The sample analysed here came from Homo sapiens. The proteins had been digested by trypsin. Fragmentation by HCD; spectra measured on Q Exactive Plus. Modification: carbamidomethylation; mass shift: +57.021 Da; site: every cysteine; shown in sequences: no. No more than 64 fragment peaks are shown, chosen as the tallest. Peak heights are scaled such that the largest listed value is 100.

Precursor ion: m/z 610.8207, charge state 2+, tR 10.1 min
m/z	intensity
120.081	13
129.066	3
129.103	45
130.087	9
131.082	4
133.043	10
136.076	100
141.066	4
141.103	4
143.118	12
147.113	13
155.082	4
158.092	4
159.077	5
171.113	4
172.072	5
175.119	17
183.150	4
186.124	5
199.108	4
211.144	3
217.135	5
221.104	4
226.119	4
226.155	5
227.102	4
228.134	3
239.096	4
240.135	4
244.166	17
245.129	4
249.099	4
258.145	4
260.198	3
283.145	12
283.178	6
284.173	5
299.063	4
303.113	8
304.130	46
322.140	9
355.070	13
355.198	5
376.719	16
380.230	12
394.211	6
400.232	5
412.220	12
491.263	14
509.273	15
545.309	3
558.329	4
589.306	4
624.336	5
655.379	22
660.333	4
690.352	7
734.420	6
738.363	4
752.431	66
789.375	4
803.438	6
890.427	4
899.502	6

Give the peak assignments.
136.08: imm(Y)
752.43: y7
304.13: b3-H2O
129.10: y1-H2O
655.38: y6
244.17: y2
376.72: y7++
509.27: int PPGKE
147.11: y1
120.08: imm(F)
380.23: int PPGK
412.22: int PGKE
130.09: y1-NH3
322.14: b3
734.42: y7-H2O
283.18: int PGK
899.50: y8
226.16: y2-H2O
355.20: y3-H2O
159.08: b2
186.12: int GK
217.14: int FP-CO
240.14: int KE-H2O
227.10: int EP
199.11: int EP-CO
258.15: int KE
558.33: y5
155.08: int PG
141.07: b2-H2O
245.13: int FP
131.08: a2

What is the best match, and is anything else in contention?
GTYFPPGKEPK (99%)